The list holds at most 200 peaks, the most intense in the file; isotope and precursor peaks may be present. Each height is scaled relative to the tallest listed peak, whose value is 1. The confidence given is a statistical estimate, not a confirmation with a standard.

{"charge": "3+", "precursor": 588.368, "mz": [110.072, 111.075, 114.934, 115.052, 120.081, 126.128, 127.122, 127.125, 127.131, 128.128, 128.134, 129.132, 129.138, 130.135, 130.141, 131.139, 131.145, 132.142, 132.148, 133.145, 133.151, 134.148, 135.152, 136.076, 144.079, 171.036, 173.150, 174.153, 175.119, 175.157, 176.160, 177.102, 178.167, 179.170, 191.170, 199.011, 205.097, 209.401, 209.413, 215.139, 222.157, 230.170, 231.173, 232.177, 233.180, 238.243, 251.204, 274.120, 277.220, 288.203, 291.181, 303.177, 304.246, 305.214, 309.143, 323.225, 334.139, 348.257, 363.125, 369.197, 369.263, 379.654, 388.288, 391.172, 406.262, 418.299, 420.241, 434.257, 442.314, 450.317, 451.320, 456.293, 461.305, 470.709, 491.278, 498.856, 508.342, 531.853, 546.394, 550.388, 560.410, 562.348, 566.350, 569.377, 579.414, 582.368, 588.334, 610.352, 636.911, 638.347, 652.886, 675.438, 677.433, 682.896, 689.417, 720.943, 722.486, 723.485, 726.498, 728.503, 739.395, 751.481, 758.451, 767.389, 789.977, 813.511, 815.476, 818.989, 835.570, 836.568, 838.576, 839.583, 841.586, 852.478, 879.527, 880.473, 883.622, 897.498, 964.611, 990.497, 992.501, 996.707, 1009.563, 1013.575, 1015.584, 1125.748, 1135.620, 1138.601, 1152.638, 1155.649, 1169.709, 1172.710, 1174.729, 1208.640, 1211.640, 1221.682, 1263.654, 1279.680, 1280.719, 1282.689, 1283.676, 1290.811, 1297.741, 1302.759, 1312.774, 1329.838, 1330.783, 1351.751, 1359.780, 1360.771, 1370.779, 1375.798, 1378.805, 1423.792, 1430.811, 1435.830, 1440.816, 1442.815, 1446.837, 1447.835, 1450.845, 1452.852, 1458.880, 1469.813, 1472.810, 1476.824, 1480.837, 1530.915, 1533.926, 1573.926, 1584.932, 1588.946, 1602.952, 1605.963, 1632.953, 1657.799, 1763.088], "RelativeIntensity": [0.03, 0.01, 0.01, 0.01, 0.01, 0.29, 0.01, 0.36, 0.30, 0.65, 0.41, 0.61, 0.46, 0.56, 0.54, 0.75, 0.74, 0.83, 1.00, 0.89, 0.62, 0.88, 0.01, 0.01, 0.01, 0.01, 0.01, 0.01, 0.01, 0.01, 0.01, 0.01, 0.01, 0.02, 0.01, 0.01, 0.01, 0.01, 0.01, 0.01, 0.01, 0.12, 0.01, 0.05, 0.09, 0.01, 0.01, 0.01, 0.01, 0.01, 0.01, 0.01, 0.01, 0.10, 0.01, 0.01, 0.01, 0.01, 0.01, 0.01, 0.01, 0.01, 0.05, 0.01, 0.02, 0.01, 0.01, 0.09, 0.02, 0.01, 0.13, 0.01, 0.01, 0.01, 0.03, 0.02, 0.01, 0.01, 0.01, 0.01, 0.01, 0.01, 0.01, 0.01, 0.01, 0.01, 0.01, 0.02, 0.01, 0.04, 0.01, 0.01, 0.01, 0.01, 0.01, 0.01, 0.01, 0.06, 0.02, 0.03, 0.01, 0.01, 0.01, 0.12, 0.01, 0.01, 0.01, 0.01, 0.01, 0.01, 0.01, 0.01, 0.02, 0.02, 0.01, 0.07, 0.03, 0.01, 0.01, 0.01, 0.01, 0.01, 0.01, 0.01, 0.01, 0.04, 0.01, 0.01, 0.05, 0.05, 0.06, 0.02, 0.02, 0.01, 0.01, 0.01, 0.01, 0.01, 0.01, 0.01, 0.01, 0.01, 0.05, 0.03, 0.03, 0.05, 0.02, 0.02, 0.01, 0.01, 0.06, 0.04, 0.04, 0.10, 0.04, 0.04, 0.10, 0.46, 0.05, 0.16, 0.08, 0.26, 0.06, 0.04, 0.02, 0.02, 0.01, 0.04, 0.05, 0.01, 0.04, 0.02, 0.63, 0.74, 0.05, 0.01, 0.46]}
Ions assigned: 451.320 [y1], 883.622 [y2], 442.314 [y2²⁺], 996.707 [y3], 498.856 [y3²⁺], 1125.748 [y4], 636.911 [y5²⁺], 1329.838 [y6], 434.257 [b1], 491.278 [b2], 638.347 [b3], 767.389 [b4], 880.473 [b5], 1312.774 [b6], 406.262 [a1], 610.352 [a3], 739.395 [a4], 852.478 [a5], 582.368 [precursor-H2O³⁺], 1763.088 [precursor], 120.081 [Imm-F], 305.214 [whole tag], 126.128 [reporter ion], 127.122 [reporter ion], 127.125 [reporter ion], 127.131 [reporter ion], 128.128 [reporter ion], 128.134 [reporter ion], 129.132 [reporter ion], 129.138 [reporter ion], 130.135 [reporter ion], 130.141 [reporter ion], 131.139 [reporter ion], 131.145 [reporter ion], 132.142 [reporter ion], 132.148 [reporter ion], 133.145 [reporter ion], 133.151 [reporter ion], 134.148 [reporter ion], 135.152 [reporter ion]
Suggested sequence: [+304.2071]-EGFEIK[+304.2071]K[+304.2071], probability 0.90
PTMs: a TMTpro tag on the N-terminus, a TMTpro tag on K6 and a TMTpro tag on K7; Molecular formula: C63[13C]21H138N12[15N]6O21; Theoretical neutral mass: 1762.0811 Da; Intensity explained: 71%; Cleavages seen: 6 of 6; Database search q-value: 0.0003; Protein: Glucosidase 2 subunit beta (PRKCSH, A0A9F2MX64); Organism: Python bivittatus; Order taken from the database: none

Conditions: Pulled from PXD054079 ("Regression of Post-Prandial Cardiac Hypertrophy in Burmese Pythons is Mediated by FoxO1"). Sampled organism(s): Python bivittatus. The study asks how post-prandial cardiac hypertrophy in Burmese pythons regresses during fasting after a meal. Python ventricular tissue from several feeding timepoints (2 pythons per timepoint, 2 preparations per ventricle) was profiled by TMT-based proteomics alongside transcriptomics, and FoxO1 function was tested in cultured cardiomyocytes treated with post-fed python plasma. Conditions of this sample: material: heart ventricle tissue; mixed: pooled feeding timepoints (TMT multiplex). The peptides come from proteins digested with trypsin. Spectra from Q Exactive HF-X. Note that fragments of known charge are reported as if singly charged.